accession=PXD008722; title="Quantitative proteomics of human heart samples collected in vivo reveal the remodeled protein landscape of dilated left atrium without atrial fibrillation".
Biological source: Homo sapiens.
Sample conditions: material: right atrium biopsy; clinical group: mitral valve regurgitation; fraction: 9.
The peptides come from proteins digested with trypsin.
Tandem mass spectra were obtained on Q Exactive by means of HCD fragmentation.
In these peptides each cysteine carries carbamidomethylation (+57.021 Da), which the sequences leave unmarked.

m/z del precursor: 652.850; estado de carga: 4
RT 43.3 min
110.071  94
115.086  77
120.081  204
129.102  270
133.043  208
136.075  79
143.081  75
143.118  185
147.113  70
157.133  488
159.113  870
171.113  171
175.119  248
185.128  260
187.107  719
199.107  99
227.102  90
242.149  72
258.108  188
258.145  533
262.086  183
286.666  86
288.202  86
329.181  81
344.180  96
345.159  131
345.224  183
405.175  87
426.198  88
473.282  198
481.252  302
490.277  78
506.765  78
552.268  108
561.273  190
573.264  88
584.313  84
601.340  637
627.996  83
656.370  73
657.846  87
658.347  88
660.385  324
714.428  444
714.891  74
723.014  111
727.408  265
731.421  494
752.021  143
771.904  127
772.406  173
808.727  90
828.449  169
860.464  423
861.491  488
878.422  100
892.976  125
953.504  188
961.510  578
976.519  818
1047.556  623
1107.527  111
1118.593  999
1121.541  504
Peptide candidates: {"AVDRLTAPELDIDANFKQTHVVR": "high, 90%"}
Modified residues: none; Calculated monoisotopic mass: 2607.3769 Da; Share of listed intensity explained: 18%; Cleavages seen: 8 of 22; From protein: Titin (TTN, Q8WZ42); Location: 29275-29297; Species: Homo sapiens; Residues whose order the peaks leave open: A1-V2, D3-T6, D11-I12, D13-V22
Fragment matches: imm(H) = 110.07, imm(F) = 120.08, a2 = 143.12, b2 = 171.11, y1 = 175.12, a3 = 258.15, y16(3+) = 628.00, b6 = 656.37, y11(2+) = 657.85, y11(2+) 13C = 658.35, b7 = 727.41, y13(2+) = 771.90, y13(2+) 13C = 772.41, y14(2+) = 828.45, y15(2+) = 892.98, b9 = 953.50